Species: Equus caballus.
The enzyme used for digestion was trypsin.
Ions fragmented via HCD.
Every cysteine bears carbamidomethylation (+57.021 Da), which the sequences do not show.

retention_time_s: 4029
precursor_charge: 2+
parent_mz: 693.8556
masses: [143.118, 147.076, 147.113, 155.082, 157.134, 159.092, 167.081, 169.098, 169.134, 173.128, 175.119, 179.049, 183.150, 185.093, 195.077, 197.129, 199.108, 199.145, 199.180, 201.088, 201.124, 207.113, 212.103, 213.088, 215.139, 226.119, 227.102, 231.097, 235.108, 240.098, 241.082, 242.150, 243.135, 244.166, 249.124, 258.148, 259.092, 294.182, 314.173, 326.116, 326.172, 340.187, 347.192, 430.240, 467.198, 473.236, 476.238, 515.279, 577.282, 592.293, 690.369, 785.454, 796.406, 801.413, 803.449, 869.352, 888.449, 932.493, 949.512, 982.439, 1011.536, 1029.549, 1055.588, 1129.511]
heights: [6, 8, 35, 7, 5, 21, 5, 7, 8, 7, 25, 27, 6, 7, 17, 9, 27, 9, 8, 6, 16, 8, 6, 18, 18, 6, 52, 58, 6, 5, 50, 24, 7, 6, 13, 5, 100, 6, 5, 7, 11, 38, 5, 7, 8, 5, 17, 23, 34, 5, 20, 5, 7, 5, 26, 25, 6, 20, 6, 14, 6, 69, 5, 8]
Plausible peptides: {"EEVPELLTEAEK": "almost certain, 99%"}
Elemental formula: C60H99N13O24 | Error: +2.9 ppm | Share of listed intensity explained: 62% | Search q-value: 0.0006 | Measured neutral mass: 1385.697 Da | Order taken from the database: A10-E11
Ions assigned:
y1	147.113
int(VP-CO)	169.134
int(VP)	197.129
int(PE-CO)	199.108
int(EA)	201.088
int(LT)	215.139
int(PE)	227.102
a2	231.097
b2-H2O	241.082
int(EL)	243.135
y2-H2O	258.148
b2	259.092
int(EVP)	326.172
int(PEL)	340.187
y3	347.192
y4	476.238
y9²⁺	515.279
y5	577.282
y6	690.369
y7	803.449
y8	932.493
y9-H2O	1011.536
y9	1029.549